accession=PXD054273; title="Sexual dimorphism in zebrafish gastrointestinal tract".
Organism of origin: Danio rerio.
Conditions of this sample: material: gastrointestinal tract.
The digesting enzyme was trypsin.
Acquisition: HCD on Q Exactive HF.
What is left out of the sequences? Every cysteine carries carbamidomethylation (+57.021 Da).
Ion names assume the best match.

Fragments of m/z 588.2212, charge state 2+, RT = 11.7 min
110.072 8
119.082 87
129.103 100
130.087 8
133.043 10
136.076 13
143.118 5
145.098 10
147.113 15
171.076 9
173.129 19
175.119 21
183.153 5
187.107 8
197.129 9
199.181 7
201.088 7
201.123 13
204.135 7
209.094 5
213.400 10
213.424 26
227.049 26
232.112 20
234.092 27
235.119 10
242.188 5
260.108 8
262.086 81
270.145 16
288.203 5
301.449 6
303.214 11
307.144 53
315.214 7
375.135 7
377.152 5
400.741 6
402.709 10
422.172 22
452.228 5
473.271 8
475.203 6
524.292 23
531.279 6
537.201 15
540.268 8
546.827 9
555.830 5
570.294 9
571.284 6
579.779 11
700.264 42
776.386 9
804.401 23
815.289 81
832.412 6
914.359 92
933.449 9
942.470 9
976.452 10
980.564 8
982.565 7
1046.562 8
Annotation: y1 +K = 147.11; y2 +C = 307.14; y3 +D = 422.17; y4 +D = 537.20; y5 +Y = 700.26; y6 +D = 815.29; y7 +V = 914.36; b2 +TC = 262.09; y1-H2O = 129.10; y1-NH3 = 130.09; a2 = 234.09; int(CVD) = 375.14; imm(C(cam)) = 133.04; imm(Y) = 136.08
ID: TCVDYDDCK
Chance of being right: 99%
Next best: none
Modified residues: only the fixed ones | Formula: C46H70N12O20S2 | Mass error: +0.7 ppm | Protein: Low-density lipoprotein receptor-related protein 2 (lrp2b, A0A8M9Q8X3) | Species: Danio rerio | Residues whose order the peaks leave open: T1-C2